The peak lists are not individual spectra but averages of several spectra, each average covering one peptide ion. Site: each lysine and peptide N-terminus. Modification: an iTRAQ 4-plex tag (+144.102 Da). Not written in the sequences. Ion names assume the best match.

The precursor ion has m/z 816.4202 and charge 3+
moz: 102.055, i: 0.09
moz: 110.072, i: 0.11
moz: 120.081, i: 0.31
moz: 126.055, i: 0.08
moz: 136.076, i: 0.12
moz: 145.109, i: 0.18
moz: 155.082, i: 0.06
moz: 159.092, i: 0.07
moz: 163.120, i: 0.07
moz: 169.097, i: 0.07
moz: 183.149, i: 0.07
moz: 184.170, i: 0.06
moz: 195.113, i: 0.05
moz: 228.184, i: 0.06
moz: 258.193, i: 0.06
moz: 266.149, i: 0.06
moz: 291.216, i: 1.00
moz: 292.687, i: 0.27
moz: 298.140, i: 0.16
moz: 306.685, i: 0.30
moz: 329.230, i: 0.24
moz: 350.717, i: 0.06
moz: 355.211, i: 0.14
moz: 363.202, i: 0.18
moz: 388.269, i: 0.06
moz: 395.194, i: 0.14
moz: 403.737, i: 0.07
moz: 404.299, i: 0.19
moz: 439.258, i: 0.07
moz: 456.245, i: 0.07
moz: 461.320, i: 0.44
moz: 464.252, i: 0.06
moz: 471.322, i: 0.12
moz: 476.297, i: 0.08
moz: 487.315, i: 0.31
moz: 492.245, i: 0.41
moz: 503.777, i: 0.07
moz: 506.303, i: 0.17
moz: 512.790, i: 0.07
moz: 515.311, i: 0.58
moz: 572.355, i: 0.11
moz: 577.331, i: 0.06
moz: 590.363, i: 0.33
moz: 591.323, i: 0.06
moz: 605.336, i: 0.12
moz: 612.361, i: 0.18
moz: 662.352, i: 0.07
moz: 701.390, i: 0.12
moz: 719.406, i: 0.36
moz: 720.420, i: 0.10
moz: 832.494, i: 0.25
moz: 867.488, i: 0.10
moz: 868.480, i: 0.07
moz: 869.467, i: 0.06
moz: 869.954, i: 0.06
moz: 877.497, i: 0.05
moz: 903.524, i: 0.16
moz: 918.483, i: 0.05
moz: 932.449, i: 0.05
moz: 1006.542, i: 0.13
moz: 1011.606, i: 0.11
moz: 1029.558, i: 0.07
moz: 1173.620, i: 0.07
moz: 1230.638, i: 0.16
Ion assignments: {"291.22": "y1", "404.30": "y2", "461.32": "y3", "590.36": "y4", "719.41": "y5", "832.49": "y6", "903.52": "y7", "258.19": "b1", "329.23": "b2", "515.31": "b3", "612.36": "b4", "877.50": "b7", "1006.54": "b8", "572.36": "y4-H2O", "701.39": "y5-H2O", "1029.56": "y9-H3PO4", "1173.62": "y11-H3PO4", "1230.64": "y12-H3PO4", "869.47": "y17-H3PO4^2", "487.32": "a3", "169.10": "int(PA)", "195.11": "int(PP)", "266.15": "int(PPA)", "298.14": "int(PAE)", "363.20": "int(PPPA)", "395.19": "int(PPAE)", "492.25": "int(PPPAE)", "605.34": "int(PPPAEL)", "102.06": "imm. E", "159.09": "imm. W", "145.11": "tag ion", "720.42": "y5+i", "869.95": "y17-H3PO4^2+i"}
Plausible peptides:
1. IAWPPPAELGGSGS(+79.97)ALEEGIK (prob. 60%)
2. IAWPPPAELGGS(+79.97)GSALEEGIK (prob. 35%)
Taxon: Mus musculus

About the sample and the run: The material is from Mus musculus. Fragment ions were generated by HCD.